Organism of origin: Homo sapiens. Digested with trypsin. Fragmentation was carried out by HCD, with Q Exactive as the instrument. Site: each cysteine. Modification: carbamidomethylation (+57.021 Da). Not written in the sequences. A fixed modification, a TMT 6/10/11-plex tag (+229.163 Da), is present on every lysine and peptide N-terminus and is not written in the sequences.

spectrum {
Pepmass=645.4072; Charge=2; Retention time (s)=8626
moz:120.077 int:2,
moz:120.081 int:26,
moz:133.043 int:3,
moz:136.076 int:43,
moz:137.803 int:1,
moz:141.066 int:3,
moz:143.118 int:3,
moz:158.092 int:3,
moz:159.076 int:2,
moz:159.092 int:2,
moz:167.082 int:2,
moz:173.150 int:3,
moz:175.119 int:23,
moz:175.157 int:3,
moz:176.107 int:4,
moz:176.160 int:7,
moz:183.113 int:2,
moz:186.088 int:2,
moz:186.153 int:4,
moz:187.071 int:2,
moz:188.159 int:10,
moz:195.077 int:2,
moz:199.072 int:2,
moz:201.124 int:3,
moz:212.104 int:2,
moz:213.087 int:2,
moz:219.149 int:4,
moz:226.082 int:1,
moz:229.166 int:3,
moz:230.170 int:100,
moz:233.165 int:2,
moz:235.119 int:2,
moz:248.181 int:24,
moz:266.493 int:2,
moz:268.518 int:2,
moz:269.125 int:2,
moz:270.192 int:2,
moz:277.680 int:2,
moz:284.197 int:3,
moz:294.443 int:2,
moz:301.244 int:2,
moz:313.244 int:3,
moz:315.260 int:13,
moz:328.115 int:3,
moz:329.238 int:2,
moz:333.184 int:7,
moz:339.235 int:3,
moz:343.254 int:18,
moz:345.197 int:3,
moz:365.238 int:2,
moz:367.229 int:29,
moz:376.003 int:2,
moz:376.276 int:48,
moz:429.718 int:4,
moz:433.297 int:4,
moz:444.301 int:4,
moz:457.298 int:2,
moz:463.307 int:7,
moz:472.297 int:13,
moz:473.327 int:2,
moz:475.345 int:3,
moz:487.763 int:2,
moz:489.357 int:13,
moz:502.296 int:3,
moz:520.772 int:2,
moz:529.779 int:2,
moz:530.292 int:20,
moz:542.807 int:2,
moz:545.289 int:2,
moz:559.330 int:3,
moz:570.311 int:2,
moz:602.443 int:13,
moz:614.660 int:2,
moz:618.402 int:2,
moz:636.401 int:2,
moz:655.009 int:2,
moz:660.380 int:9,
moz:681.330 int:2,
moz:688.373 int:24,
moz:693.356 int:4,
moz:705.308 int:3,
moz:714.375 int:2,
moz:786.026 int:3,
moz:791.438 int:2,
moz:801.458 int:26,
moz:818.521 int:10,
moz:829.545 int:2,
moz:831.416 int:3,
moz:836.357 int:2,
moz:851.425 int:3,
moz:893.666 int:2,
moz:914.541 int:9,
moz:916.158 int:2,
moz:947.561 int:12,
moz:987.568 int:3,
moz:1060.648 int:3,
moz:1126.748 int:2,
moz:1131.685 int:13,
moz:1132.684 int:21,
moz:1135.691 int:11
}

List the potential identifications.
{"LESELIK": "strong"}

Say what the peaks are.
230.170 is cleaved tag | 315.260 is a1 | 343.254 is b1 | 376.276 is y1 | 444.301 is a2 | 472.297 is b2 | 489.357 is y2 | 559.330 is b3 | 602.443 is y3 | 636.401 is precursor-H2O^2+ | 660.380 is a4 | 688.373 is b4 | 801.458 is b5 | 818.521 is y5 | 914.541 is b6 | 947.561 is y6